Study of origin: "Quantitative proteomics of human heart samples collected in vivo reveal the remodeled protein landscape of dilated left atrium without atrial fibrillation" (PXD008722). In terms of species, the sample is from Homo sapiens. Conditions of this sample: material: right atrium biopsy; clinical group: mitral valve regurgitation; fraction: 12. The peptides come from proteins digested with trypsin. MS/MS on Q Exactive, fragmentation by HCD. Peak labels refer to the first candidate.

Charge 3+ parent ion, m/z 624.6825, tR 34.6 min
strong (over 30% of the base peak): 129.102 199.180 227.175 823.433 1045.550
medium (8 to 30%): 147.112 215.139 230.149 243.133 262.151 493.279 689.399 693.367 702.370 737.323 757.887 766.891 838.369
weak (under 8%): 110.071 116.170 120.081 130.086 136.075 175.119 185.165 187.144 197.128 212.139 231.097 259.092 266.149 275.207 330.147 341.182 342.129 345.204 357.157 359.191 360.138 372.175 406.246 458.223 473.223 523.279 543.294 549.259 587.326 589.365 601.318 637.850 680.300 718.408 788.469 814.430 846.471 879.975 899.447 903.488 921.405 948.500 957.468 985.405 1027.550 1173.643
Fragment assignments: {"y1 +K": 147.112, "y2 +K": 275.207, "y3 +M": 406.246, "y4 +S": 493.279, "y6 +PV": 689.399, "y6(2+)": 345.204, "y7 +V": 788.469, "y8 +C(+57.02)": 948.500, "y9 +P": 1045.550, "y9(2+)": 523.279, "y10 +K": 1173.643, "y10(2+)": 587.326, "y11(2+) +T": 637.850, "y12(2+) +E": 702.370, "y13(2+) +E": 766.891, "y14(2+) +I": 823.433, "y15(2+) +I": 879.975, "b2 +LI": 227.175, "y1-H2O": 129.102, "y1-NH3": 130.086, "y12-H2O(2+)": 693.367, "y13-H2O(2+)": 757.887, "y14-H2O(2+)": 814.430, "a2": 199.180, "int VP": 197.128, "int TK-H2O": 212.139, "int IE-CO": 215.139, "int TK": 230.149, "int ET": 231.097, "int IE": 243.133, "int EE": 259.092, "int ETK-H2O": 341.182, "int EET-H2O": 342.129, "int PC(+57.02)V": 357.157, "int ETK": 359.191, "int EET": 360.138, "int IEE": 372.175, "int IEET": 473.223, "int PVSMK": 543.294}
Sequence: LIIEETKPC(+57.02)VPVSMKK (0.99)
Explained intensity: 82%
Bond coverage: 14 of 15
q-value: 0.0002
Protein match: Ankyrin-3 (ANK3, Q12955)
Protein positions: 4313-4328
Species: Homo sapiens
Observed mass: 1871.026 Da